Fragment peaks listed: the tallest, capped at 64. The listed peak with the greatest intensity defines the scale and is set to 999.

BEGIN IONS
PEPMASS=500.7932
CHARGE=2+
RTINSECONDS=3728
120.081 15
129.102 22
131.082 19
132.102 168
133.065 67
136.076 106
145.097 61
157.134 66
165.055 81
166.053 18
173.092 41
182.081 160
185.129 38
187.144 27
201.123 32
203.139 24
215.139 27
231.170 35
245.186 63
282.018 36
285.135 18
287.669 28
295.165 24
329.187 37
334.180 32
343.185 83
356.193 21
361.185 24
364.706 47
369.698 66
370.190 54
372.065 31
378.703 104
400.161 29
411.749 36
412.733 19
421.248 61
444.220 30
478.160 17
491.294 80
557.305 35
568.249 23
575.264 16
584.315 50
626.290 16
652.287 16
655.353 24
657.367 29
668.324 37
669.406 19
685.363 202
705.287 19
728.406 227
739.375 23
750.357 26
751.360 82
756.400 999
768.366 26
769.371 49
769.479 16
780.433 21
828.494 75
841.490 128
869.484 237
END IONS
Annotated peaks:
- y1 +L, 132.102
- y2 +I, 245.186
- y7, 828.494
- b2 +TA, 173.092
- b4 +DR, 444.220
- b5 +L, 557.305
- b6 +Q, 685.363
- b6²⁺, 343.185
- b7 +A, 756.400
- b7²⁺, 378.703
- b8 +I, 869.484
- b6-H2O²⁺, 334.180
- b7-NH3, 739.375
- b7-H2O²⁺, 369.698
- b7-NH3²⁺, 370.190
- a2, 145.097
- a6, 657.367
- a7, 728.406
- a8, 841.490
- internal AI-CO, 157.134
- internal AI, 185.129
Sequence: TADRLQAIL, 99%
PTMs: none
Monoisotopic mass: 999.5713 Da
Precursor mass error: +0.6 ppm
Bond coverage: 6 of 8
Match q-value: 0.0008
Protein: Angiotensinogen (AGT, P01019)
Neutral mass: 999.572 Da
Residues the ladder does not order: T1-A2, D3-R4

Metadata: Sample source (organism): Homo sapiens. Experimental condition: extract: HLA-I bound peptides (immunoprecipitation). No protease was added before measurement. Spectra from Orbitrap Fusion Lumos, fragmentation method HCD.